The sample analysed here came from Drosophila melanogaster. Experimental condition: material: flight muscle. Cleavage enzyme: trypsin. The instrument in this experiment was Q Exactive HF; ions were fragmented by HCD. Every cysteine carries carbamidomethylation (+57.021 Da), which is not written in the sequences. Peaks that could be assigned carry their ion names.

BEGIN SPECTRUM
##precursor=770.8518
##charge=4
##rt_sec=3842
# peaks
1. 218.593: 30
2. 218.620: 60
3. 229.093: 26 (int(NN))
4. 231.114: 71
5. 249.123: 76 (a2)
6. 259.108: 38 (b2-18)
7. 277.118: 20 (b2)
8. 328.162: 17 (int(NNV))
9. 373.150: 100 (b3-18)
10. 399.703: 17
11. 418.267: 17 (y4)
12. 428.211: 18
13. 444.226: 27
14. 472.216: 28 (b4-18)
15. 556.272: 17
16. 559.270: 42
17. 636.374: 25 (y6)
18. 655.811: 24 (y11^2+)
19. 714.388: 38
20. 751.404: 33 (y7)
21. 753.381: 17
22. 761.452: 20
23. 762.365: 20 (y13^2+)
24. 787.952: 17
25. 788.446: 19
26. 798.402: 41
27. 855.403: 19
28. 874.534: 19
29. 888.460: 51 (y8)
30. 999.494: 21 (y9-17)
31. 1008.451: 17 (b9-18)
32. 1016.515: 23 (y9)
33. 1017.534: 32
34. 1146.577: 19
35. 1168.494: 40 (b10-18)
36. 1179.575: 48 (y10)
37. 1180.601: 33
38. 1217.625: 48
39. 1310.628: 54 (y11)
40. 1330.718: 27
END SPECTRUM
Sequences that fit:
* EFNVLNHGDCWANNVMYQHDAFGTIK (90%)
Modified residues: only the fixed ones
Formula: C136H194N38O41S2
Calculated monoisotopic mass: 3079.3705 Da
Bonds covered: 9 of 25
Measured neutral mass: 3079.378 Da